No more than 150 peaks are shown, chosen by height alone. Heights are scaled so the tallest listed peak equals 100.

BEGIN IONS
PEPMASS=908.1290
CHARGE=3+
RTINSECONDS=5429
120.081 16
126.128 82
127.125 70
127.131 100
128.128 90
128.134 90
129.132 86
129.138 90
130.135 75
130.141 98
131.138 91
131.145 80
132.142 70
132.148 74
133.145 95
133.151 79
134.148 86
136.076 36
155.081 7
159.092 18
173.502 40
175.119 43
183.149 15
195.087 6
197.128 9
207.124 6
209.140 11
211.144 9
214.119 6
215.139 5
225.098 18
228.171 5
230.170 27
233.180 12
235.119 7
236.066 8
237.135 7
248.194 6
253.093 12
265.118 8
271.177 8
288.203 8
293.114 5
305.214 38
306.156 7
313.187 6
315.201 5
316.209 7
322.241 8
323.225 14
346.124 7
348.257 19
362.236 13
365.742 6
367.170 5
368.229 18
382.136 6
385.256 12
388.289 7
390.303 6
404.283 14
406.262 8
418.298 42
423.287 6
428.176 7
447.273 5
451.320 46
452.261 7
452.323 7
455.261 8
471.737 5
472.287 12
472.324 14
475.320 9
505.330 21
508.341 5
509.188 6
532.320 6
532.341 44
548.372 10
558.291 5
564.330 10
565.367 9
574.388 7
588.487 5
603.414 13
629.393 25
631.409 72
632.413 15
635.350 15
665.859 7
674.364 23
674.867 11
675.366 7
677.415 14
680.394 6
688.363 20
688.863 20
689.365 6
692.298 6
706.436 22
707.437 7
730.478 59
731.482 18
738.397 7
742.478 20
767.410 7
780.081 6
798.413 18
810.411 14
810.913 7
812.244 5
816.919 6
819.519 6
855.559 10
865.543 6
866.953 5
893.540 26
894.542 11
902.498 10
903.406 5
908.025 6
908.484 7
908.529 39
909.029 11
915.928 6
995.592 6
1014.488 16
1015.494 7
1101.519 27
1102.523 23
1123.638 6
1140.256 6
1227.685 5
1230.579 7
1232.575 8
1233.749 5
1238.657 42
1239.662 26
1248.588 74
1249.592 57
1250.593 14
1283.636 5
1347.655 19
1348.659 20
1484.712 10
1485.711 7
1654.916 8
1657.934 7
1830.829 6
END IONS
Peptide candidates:
- (+304.21)-LNVVYTEDHVFSSEYYSPLR: 0.99
Calculated monoisotopic mass: 2721.3611 Da; Precursor error: +1.5 ppm; Backbone bonds with an ion: 17 of 19; From protein: Ras GTPase-activating protein 3 (Rasa3, Q9QYJ2); Taxon: Rattus norvegicus; Residues the ladder does not order: T6-E7, S13-E14
Labelled peaks:
  120.081 immonium F
  126.128 reporter ion
  127.125 reporter ion
  127.131 reporter ion
  128.128 reporter ion
  128.134 reporter ion
  129.132 reporter ion
  129.138 reporter ion
  130.135 reporter ion
  130.141 reporter ion
  131.138 reporter ion
  131.145 reporter ion
  132.142 reporter ion
  132.148 reporter ion
  133.145 reporter ion
  133.151 reporter ion
  134.148 reporter ion
  136.076 immonium Y
  175.119 y1
  183.149 internal-PL-CO
  209.140 internal-HV-CO
  211.144 internal-PL
  214.119 internal-NV
  225.098 internal-DH-CO
  237.135 internal-HV
  253.093 internal-DH
  265.118 internal-YT
  271.177 y2-NH3
  288.203 y2
  293.114 internal-EY
  305.214 cleaved tag
  313.187 internal-NVV
  346.124 internal-TED
  368.229 y3-NH3
  382.136 internal-EDH
  385.256 y3
  390.303 a1
  418.298 b1
  455.261 y4-NH3
  472.287 y4
  509.188 internal-YTED
  532.341 b2
  603.414 a3
  631.409 b3
  632.413 b3 M+1
  635.350 y5
  688.363 b9++
  688.863 b9++ M+1
  689.365 b9++ M+2
  730.478 b4
  731.482 b4 M+1
  798.413 y6
  865.543 a5
  893.540 b5
  894.542 b5 M+1
  1014.488 y8
  1015.494 y8 M+1
  1101.519 y9
  1102.523 y9 M+1
  1123.638 b7
  1230.579 y10-H2O
  1238.657 b8
  1239.662 b8 M+1
  1248.588 y10
  1249.592 y10 M+1
  1250.593 y10 M+2
  1347.655 y11
  1348.659 y11 M+1
  1484.712 y12
  1485.711 y12 M+1

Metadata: The sample was prepared from Rattus norvegicus. The sample was digested using trypsin. MS/MS on Orbitrap Fusion, fragmentation by HCD.